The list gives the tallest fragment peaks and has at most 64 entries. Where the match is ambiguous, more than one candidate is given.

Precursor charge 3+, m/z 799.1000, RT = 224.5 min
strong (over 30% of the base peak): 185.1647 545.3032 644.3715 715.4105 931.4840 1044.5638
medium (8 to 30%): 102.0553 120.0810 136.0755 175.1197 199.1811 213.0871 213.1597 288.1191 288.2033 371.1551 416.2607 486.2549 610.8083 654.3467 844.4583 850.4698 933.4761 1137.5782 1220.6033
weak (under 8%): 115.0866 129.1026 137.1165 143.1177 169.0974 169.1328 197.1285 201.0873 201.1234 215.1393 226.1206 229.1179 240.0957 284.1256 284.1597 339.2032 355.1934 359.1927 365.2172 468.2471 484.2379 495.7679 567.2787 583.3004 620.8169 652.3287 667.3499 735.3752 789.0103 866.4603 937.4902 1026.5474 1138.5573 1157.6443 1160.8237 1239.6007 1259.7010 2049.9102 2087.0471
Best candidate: VLGSEPAPVSAETLLSQ(+0.98)AVEQLR (very strong, 99%)
Mods: deamidation on Q17 | Formula: C104H175N27O37 | Calculated mass: 2394.2642 Da | Mass error: +5.8 ppm | Protein match: Pleckstrin homology domain-containing family O member 2 (PLEKHO2, Q8TD55) | Position in protein: 430-452 | Measured neutral mass: 2394.278 Da | Residues whose order the peaks leave open: V1-L2, G3-E5, P6-A7, P8-V9, A11-E12
Matched peaks:
931.48: y(8)
715.41: y(6)
1044.56: y(9)
545.30: y(4)
644.37: y(5)
185.16: a(2)
844.46: y(7)
102.06: immonium E
175.12: y(1)
654.35: b(7)
1220.60: b(13)-H2O
416.26: y(3)
486.25: b(5)
213.16: b(2)
288.20: y(2)
850.47: b(9)
1137.58: b(12)
288.12: int(SAE)
371.16: int(GSEP)
484.24: int(PVSAE)
229.12: int(VE)
215.14: int(TL)
1157.64: y(10)
468.25: b(5)-H2O
169.13: int(PV-CO)
201.12: int(LS)
365.22: int(PAPV)
201.09: int(AE)
169.10: int(PA)
197.13: int(PV)
1026.55: y(9)-H2O
284.16: int(PVS)
339.20: b(4)-H2O
937.49: b(10)

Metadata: Sampled organism(s): Homo sapiens. The sample: material: formalin-fixed paraffin-embedded tumor tissue; clinical group: diffuse large B-cell lymphoma; mixed: patient tumor and super-SILAC cell line standard; extract: tryptic peptides, strong anion exchange fractionation. The proteins had been digested by trypsin. Note that fragmentation was by HCD.